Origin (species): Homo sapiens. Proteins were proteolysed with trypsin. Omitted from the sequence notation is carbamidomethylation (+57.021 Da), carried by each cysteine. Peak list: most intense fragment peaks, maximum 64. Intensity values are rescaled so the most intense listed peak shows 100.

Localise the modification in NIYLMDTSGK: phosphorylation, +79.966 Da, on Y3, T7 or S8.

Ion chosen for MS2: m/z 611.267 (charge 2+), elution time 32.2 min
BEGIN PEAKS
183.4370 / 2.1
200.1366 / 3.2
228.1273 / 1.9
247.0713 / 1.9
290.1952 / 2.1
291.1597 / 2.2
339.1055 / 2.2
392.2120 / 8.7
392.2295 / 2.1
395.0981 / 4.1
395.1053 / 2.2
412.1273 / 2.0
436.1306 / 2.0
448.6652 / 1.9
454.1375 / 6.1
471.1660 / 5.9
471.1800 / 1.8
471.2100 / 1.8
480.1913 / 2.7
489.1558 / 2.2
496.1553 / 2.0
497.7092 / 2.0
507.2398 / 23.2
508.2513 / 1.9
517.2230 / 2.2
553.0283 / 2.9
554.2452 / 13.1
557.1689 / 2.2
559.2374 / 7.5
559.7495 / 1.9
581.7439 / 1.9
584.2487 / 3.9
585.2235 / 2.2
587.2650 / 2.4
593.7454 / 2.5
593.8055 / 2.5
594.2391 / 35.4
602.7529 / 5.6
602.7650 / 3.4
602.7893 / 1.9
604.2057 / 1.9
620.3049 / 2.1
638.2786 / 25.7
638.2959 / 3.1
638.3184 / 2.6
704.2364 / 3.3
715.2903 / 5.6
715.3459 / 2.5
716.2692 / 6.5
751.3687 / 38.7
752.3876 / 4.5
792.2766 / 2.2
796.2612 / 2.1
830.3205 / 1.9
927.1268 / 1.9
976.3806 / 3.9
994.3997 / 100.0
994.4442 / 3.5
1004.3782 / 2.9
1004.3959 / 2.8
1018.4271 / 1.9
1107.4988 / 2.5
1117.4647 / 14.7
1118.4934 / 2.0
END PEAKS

Fits Y3, not T7: y5 at 507.2398, y6 at 638.2786 and y7 at 751.3687. Looking at y5 at 507.2398, y6 at 638.2786 and y7 at 751.3687, the match is with Y3, not with S8. The residue carrying it is Y3: NIY[+79.9663]LMDTSGK.

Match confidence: 0.99
Annotation:
- a2, 200.1366
- y4, 392.2120
- b3-NH3, 454.1375
- b3, 471.1660
- y8^2, 497.7092
- y5, 507.2398
- y9^2, 554.2452
- b4, 584.2487
- p-NH3^2, 602.7529
- y6, 638.2786
- b5, 715.2903
- y7, 751.3687
- b6, 830.3205
- y8-H2O, 976.3806
- y8, 994.3997
- y9, 1107.4988